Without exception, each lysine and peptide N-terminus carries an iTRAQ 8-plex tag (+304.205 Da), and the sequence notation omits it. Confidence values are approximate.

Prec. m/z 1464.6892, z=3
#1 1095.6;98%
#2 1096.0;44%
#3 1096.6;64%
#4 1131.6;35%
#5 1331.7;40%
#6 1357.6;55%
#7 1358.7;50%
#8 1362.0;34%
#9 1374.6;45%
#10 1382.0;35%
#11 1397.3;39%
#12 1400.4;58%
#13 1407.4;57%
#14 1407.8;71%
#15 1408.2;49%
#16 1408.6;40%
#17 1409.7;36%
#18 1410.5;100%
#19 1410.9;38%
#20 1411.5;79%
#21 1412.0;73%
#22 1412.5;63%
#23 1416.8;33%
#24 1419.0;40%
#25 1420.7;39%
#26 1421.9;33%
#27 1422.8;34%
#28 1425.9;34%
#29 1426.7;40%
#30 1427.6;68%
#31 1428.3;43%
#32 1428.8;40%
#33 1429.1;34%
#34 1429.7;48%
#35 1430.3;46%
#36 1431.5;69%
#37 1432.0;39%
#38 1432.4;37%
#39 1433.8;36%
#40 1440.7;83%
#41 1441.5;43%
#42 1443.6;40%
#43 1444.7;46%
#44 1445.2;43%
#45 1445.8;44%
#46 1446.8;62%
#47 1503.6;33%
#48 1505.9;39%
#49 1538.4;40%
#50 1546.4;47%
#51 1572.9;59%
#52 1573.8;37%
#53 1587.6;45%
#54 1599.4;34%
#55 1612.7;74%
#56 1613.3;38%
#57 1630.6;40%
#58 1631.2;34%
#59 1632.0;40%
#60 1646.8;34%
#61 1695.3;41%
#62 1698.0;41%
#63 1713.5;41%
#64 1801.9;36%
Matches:
  SLGQNPTEAELQDM[+15.9949]INEVDADGN[+0.9840]GTIDFPEFLTMMAR isolated at M+1 - 40%
  something unlisted - 60%
Observed mass: 4391.046 Da (M+1 peak)
Assignments:
#1 1095.6;98% <y_9>
#2 1096.0;44% <unknown>
#3 1096.6;64% <unknown>
#4 1131.6;35% <b_8>
#5 1331.7;40% <b_10>
#6 1357.6;55% <y_11>
#7 1358.7;50% <y_11 isotope>
#8 1362.0;34% <unknown>
#9 1374.6;45% <unknown>
#10 1382.0;35% <unknown>
#11 1397.3;39% <unknown>
#12 1400.4;58% <unknown>
#13 1407.4;57% <unknown>
#14 1407.8;71% <unknown>
#15 1408.2;49% <unknown>
#16 1408.6;40% <unknown>
#17 1409.7;36% <unknown>
#18 1410.5;100% <unknown>
#19 1410.9;38% <b_24++>
#20 1411.5;79% <unknown>
#21 1412.0;73% <unknown>
#22 1412.5;63% <unknown>
#23 1416.8;33% <unknown>
#24 1419.0;40% <unknown>
#25 1420.7;39% <unknown>
#26 1421.9;33% <unknown>
#27 1422.8;34% <unknown>
#28 1425.9;34% <unknown>
#29 1426.7;40% <unknown>
#30 1427.6;68% <unknown>
#31 1428.3;43% <unknown>
#32 1428.8;40% <unknown>
#33 1429.1;34% <unknown>
#34 1429.7;48% <unknown>
#35 1430.3;46% <unknown>
#36 1431.5;69% <unknown>
#37 1432.0;39% <unknown>
#38 1432.4;37% <unknown>
#39 1433.8;36% <unknown>
#40 1440.7;83% <unknown>
#41 1441.5;43% <unknown>
#42 1443.6;40% <unknown>
#43 1444.7;46% <b_11>
#44 1445.2;43% <unknown>
#45 1445.8;44% <unknown>
#46 1446.8;62% <unknown>
#47 1503.6;33% <unknown>
#48 1505.9;39% <unknown>
#49 1538.4;40% <unknown>
#50 1546.4;47% <unknown>
#51 1572.9;59% <b_12>
#52 1573.8;37% <b_12 isotope>
#53 1587.6;45% <unknown>
#54 1599.4;34% <unknown>
#55 1612.7;74% <unknown>
#56 1613.3;38% <unknown>
#57 1630.6;40% <unknown>
#58 1631.2;34% <unknown>
#59 1632.0;40% <unknown>
#60 1646.8;34% <unknown>
#61 1695.3;41% <y_30++>
#62 1698.0;41% <unknown>
#63 1713.5;41% <unknown>
#64 1801.9;36% <unknown>

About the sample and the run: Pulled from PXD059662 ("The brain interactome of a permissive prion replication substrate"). The sample comes from Mus musculus. Sample conditions: material: brain; treatment: in vivo formaldehyde crosslinking (transcardiac perfusion); extract: anti-PrP immunoprecipitation eluate (HuM-D18 Fab), tryptic peptides. Proteins were cut into peptides with trypsin. Which instrument and fragmentation? Orbitrap Fusion and CID. The fragment scans are low resolution (about ±0.5 m/z).